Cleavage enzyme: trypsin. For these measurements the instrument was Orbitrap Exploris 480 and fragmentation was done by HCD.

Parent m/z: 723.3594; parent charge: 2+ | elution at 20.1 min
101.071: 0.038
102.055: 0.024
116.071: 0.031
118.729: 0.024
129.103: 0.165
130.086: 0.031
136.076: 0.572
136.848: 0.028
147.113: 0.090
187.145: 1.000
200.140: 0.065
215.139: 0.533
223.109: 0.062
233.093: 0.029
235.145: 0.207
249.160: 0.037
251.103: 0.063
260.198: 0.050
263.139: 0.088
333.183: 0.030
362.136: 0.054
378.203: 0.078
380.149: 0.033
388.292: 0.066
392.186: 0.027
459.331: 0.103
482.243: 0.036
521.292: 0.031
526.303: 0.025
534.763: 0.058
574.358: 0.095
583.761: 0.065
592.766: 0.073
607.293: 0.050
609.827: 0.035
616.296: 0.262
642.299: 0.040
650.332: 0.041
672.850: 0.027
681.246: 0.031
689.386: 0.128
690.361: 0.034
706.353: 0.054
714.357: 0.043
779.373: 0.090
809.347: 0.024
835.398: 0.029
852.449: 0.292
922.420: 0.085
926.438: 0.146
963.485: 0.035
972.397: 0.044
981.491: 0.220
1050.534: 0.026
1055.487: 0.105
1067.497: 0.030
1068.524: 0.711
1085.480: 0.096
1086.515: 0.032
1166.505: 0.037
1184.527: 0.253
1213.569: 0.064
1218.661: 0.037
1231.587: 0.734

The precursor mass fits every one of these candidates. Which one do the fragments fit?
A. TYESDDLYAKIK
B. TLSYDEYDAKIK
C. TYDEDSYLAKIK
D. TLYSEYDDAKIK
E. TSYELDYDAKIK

D
b and y ions matched in the spectrum: 5 for A, 10 for B, 6 for C, 14 for D and 7 for E.

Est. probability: 0.90
Marked peaks: y1+ at 147.113; y2+ at 260.198; y3+ at 388.292; y4+ at 459.331; y5+ at 574.358; y6+ at 689.386; y7+ at 852.449; y8+ at 981.491; y9+ at 1068.524; y9++ at 534.763; y10+ at 1231.587; y10++ at 616.296; b2+ at 215.139; b3+ at 378.203; y1-H2O+ at 129.103; y1-NH3+ at 130.086; y8-H2O+ at 963.485; y8-H2O++ at 482.243; y10-H2O+ at 1213.569; y10-H2O++ at 607.293; a2+ at 187.145; parent-H2O++ at 714.357; int(AK) at 200.140; int(YS-CO) at 223.109; int(YS-H2O) at 233.093; int(YS) at 251.103; int(YSE-H2O) at 362.136; int(YSE) at 380.149; imm. E at 102.055; imm. Y at 136.076